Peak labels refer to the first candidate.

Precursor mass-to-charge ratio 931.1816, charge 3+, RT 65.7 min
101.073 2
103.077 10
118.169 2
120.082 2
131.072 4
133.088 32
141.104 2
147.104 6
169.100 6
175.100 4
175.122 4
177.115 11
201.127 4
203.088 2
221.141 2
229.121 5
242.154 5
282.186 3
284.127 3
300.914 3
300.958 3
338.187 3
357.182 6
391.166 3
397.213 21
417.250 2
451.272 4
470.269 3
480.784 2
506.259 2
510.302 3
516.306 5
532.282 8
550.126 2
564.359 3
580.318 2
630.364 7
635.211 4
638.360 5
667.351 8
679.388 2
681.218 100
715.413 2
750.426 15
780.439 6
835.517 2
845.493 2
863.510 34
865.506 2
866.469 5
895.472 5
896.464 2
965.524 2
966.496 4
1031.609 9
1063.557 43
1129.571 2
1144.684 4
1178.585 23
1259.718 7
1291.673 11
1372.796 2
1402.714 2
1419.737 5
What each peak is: y1 175.12, y3 417.25, y4 580.32, y5 667.35, y6 780.44, y7 895.47, y8 966.50, y9 1063.56, y9^2 532.28, y10 1178.59, y11 1291.67, y12 1419.74, b2 201.13, b3 338.19, b4 451.27, b5 564.36, b6 679.39, b7 750.43, b8 863.51, b9^2 480.78, b10 1031.61, b10^2 516.31, b11 1144.68, b12 1259.72, b12^2 630.36, b13 1372.80, y12-17 1402.71, b8-18 845.49, a8 835.52, int(PA-28) 141.10, int(PA) 169.10, int(LD) 229.12, int(LQ) 242.15, int(ALP) 282.19, int(DPA) 284.13, int(DLQ) 357.18, int(DALP) 397.21, int(IDLQ) 470.27, int(PAIDL) 510.30, int(PAIDLQ) 638.36, immonium Q 101.07
Ranked matches: {"ISHLLDALPAIDLQLDPADISYLER": 0.99}
Theoretical neutral mass: 2790.4804 Da | Precursor mass error: +15.3 ppm | Matched intensity: 58% | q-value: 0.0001 | From protein: Aldo/keto reductase (CNY62_11920, A0A1D2KZR4) | Organism: Brochothrix thermosphacta | Measured neutral mass: 2790.523 Da | Residues whose order the peaks leave open: I1-S2, L23-E24

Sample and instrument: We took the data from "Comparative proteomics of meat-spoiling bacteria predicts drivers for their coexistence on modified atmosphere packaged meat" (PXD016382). Sample details: material: bacterial cells; medium: meat simulation medium; time: exponential growth phase. enzyme=trypsin. Precursors were fragmented using HCD; instrument: Q Exactive HF-X.